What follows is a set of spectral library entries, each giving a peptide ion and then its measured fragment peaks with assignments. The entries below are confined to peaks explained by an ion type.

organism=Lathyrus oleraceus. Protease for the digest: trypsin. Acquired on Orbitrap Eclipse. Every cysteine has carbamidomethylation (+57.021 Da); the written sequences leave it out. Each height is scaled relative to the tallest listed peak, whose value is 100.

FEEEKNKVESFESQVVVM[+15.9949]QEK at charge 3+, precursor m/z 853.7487
120.081 : 68.3 "imm F"
129.102 : 31.7 "y1-H2O"
216.097 : 11.3 "int(SQ)"
249.124 : 77.1 "a2"
277.118 : 62.0 "b2"
364.152 : 11.3 "int(ESF)"
387.189 : 13.0 "y3-NH3"
404.214 : 14.6 "y3"
406.160 : 19.9 "b3"
535.203 : 13.1 "b4"
551.251 : 45.5 "y4"
586.320 : 24.4 "y5-CH4SO"
650.320 : 61.7 "y5"
670.330 : 15.8 "y11 2+"
685.392 : 46.9 "y6-CH4SO"
732.365 : 14.7 "y6-NH3"
748.847 : 17.2 "b12 2+"
749.384 : 100.0 "y6"
777.337 : 15.5 "b6"
784.460 : 31.2 "y7-CH4SO"
792.369 : 21.3 "b13 2+"
832.413 : 11.6 "precursor-CH4SO 3+"
848.073 : 11.1 "precursor-NH3 3+"
848.447 : 66.5 "y7"
856.395 : 33.7 "b14 2+"
905.921 : 14.0 "b15 2+"
906.430 : 18.3 "b15 2+ isotope"
955.465 : 11.2 "b16 2+"
959.485 : 16.5 "y8-NH3"
976.511 : 25.4 "y8"
986.488 : 13.1 "b8-H2O"
999.543 : 27.1 "y9-CH4SO"
1004.513 : 19.2 "b8"
1063.547 : 61.9 "y9"
1128.588 : 11.7 "y10-CH4SO"
1133.561 : 18.2 "b9"
1142.551 : 12.1 "b19 2+"
1192.585 : 23.2 "y10"
Probability correct: 99%